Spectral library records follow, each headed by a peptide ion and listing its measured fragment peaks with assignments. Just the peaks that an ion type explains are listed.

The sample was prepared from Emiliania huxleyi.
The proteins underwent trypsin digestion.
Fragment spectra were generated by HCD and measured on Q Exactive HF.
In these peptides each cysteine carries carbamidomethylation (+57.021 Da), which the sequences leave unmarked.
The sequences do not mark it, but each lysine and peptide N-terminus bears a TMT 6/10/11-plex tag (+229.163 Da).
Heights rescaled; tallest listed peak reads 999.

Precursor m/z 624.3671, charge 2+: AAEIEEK
947.524 : 73 "y6+"
876.487 : 14 "y5+"
872.458 : 53 "b6+"
858.476 : 15 "y5-H2O+"
747.444 : 67 "y4+"
743.414 : 98 "b5+"
634.361 : 96 "y3+"
616.350 : 13 "y3-H2O+"
614.372 : 130 "b4+"
586.376 : 48 "a4+"
505.319 : 174 "y2+"
501.287 : 450 "b3+"
487.308 : 15 "y2-H2O+"
473.292 : 95 "a3+"
376.276 : 275 "y1+"
372.245 : 197 "b2+"
344.250 : 100 "a2+"
301.208 : 304 "b1+"
273.213 : 214 "a1+"
230.170 : 999 "whole tag"
Posterior probability: 99%

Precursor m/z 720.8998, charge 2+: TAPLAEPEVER
1039.542 : 52 "y9+"
812.473 : 44 "b6+"
683.430 : 43 "b5+"
629.326 : 134 "y5+"
612.392 : 44 "b4+"
403.230 : 60 "y3+"
402.255 : 115 "b2+"
374.260 : 42 "a2+"
331.218 : 282 "b1+"
303.223 : 59 "a1+"
230.170 : 999 "whole tag"
175.119 : 133 "y1+"
Posterior probability: 99%

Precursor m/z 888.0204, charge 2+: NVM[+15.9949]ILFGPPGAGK
959.551 : 82 "y8+"
812.483 : 137 "y7+"
755.462 : 196 "y6+"
752.487 : 100 "b5-CH4SO+"
703.402 : 50 "b4+"
658.409 : 150 "y5+"
639.403 : 247 "b4-CH4SO+"
590.317 : 170 "b3+"
561.357 : 73 "y4+"
526.319 : 337 "b3-CH4SO+"
443.282 : 296 "b2+"
433.297 : 190 "y2+"
415.287 : 243 "a2+"
376.276 : 249 "y1+"
344.213 : 421 "b1+"
316.218 : 124 "a1+"
230.170 : 999 "whole tag"
120.081 : 216 "immonium F"
Posterior probability: 99%

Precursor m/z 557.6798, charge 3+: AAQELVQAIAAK
841.499 : 103 "b6+"
742.430 : 520 "b5+"
702.471 : 71 "y5+"
631.435 : 139 "y4+"
629.346 : 851 "b4+"
601.351 : 71 "a4+"
518.351 : 469 "y3+"
500.303 : 147 "b3+"
447.313 : 541 "y2+"
430.287 : 424 "y2-NH3+"
376.276 : 551 "y1+"
372.245 : 93 "b2+"
301.208 : 109 "b1+"
273.213 : 103 "a1+"
230.170 : 999 "whole tag"
228.135 : 107 "int VQ"
200.103 : 73 "int AQ"
185.129 : 61 "int AI"
157.134 : 97 "int AI-CO"
101.071 : 61 "immonium Q"
Posterior probability: 99%

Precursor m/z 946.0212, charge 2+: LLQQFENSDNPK
988.566 : 19 "b6+"
859.525 : 29 "b5+"
712.456 : 57 "b4+"
684.461 : 28 "a4+"
587.372 : 107 "y3+"
584.397 : 141 "b3+"
570.343 : 14 "y3-NH3+"
569.361 : 39 "y3-H2O+"
556.402 : 34 "a3+"
473.329 : 322 "y2+"
456.339 : 173 "b2+"
428.343 : 33 "a2+"
376.276 : 278 "y1+"
359.249 : 11 "y1-NH3+"
343.254 : 362 "b1+"
315.260 : 220 "a1+"
242.150 : 19 "int LQ"
230.170 : 999 "whole tag"
120.081 : 32 "immonium F"
Posterior probability: 99%